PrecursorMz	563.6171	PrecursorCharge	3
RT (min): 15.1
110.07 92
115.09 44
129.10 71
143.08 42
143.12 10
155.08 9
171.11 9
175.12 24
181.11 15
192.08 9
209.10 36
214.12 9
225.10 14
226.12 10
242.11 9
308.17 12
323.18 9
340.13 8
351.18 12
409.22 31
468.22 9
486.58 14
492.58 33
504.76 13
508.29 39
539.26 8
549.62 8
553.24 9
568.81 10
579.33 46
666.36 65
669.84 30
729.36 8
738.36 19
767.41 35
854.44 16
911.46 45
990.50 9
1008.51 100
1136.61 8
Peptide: (carb)-VAHSDKPGSTSAVSFR
Probability: 0.90
PTMs: carbamylation on the N-terminus; Error: +1.0 ppm; Matched intensity: 87%; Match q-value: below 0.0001; Protein match: Vesicle-associated membrane protein-associated protein A (Vapa, Q9WV55); Organism: Mus musculus; Residues the ladder does not order: S4-D5, S14-F15
Fragment matches: 110.07 = immonium H | 115.09 = a1 | 143.08 = b1 | 143.12 = AV-CO internal | 155.08 = PG internal | 171.11 = AV internal | 175.12 = y1 | 181.11 = AH-CO internal | 209.10 = AH internal | 214.12 = b2 | 225.10 = HS internal | 242.11 = PGS internal | 323.18 = a3 | 340.13 = HSD internal | 351.18 = b3 | 409.22 = y3 | 468.22 = HSDK internal | 492.58 = y14 3+ | 504.76 = y10 2+ | 508.29 = y4 | 553.24 = b5 | 568.81 = y11 2+ | 579.33 = y5 | 666.36 = y6 | 669.84 = y13 2+ | 729.36 = y14-H2O 2+ | 738.36 = y14 2+ | 767.41 = y7 | 854.44 = y8 | 911.46 = y9 | 990.50 = y10-H2O | 1008.51 = y10 | 1136.61 = y11

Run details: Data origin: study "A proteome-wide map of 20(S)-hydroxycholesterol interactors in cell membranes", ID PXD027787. The sample is from Mus musculus. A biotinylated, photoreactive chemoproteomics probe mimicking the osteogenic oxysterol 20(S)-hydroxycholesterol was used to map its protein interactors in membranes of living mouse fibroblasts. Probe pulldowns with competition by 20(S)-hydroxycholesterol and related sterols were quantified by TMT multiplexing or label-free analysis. Sample conditions: strain: NIH3T3; material: cell lysate; extract: biotinylated 20(S)-hydroxycholesterol probe pulldown. Digestion of the proteins employed trypsin. Peptide fragmentation: HCD.